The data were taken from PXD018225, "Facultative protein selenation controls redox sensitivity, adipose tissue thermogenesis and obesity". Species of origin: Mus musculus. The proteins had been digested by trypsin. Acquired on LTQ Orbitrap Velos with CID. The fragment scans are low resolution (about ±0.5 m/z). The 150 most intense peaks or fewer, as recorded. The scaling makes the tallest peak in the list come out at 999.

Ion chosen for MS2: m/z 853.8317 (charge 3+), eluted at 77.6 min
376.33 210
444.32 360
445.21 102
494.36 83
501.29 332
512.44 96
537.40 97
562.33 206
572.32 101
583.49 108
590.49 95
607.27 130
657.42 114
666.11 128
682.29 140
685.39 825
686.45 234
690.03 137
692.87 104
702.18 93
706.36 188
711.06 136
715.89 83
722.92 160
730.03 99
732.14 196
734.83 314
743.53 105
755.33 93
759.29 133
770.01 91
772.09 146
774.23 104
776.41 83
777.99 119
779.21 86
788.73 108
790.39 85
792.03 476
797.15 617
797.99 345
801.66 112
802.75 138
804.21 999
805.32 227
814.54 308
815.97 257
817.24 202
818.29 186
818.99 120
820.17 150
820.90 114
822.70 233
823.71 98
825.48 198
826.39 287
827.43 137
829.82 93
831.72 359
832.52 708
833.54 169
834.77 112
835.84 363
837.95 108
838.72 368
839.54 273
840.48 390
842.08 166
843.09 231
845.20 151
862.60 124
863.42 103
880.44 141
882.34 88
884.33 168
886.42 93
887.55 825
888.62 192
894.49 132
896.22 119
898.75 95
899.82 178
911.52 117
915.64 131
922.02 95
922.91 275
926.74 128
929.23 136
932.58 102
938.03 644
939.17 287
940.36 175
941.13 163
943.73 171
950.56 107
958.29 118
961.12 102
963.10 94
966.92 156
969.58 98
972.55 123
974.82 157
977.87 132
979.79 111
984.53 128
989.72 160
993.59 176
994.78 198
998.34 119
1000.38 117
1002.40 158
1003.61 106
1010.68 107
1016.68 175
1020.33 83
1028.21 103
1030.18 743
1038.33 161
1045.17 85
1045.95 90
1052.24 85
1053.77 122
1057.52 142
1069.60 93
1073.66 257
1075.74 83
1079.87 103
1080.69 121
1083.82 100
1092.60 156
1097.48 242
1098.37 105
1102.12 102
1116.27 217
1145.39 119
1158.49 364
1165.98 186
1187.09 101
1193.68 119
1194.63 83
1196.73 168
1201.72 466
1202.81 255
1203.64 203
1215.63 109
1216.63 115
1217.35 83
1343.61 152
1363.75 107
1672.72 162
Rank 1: (tmt)-VGDAIPSVEVFE(me)GEPGK(tmt)K(tmt)
Est. probability: 0.90
Mods: a TMT 6/10/11-plex tag on the N-terminus, methylation on E12, a TMT 6/10/11-plex tag on K17 and a TMT 6/10/11-plex tag on K18
Molecular formula: C108[13C]12H194N23[15N]3O34
Error: +6.6 ppm
Explained intensity: 26%
From protein: Peroxiredoxin-5, mitochondrial (Prdx5, P99029)
Organism: Mus musculus
Neutral mass: 2558.473 Da
Assignments:
376.33 → y1
444.32 → y4^2
501.29 → b3
572.32 → b4
685.39 → b5
686.45 → b5 13C
732.14 → y9^2
734.83 → b12-18^2
790.39 → y3
887.55 → y4
888.62 → y4 13C
938.03 → y13^2
950.56 → b8-18
994.78 → y14^2
1016.68 → y5
1030.18 → y15^2
1073.66 → y6
1092.60 → b17^2
1097.48 → b9
1098.37 → b9 13C
1116.27 → y17^2
1196.73 → b10
1216.63 → y7
1343.61 → b11
1363.75 → y8
1672.72 → b14